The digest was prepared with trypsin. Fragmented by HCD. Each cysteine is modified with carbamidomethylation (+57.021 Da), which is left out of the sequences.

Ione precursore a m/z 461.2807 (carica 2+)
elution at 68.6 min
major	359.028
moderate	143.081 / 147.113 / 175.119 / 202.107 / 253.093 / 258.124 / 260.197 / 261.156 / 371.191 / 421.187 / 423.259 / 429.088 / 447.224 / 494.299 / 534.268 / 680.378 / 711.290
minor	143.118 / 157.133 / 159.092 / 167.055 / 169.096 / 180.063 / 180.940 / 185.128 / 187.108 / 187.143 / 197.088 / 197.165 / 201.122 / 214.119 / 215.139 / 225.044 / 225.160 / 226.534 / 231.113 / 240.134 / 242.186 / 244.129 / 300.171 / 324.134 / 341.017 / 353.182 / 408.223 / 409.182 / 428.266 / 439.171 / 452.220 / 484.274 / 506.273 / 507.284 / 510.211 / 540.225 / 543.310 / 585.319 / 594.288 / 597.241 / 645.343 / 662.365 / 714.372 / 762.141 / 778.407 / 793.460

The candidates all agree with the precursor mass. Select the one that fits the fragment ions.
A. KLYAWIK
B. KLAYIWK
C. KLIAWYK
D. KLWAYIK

D, KLWAYIK. Matches (b and y ions) = 6 for A, 4 for B, 4 for C and 9 for D.

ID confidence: confident
Peak identities:
147.11	y1
680.38	y5
421.19	WAY internal
260.20	y2
494.30	y4
534.27	LWAY internal
423.26	y3
793.46	y6
159.09	immonium W
662.37	b5
242.19	b2
645.34	b5-NH3
225.16	b2-NH3
428.27	b3
Probably mixed in: HVGDMGNLIADNK (3+), giving y2 261.16, b4 409.18, b5 540.23, b6 597.24, b7 711.29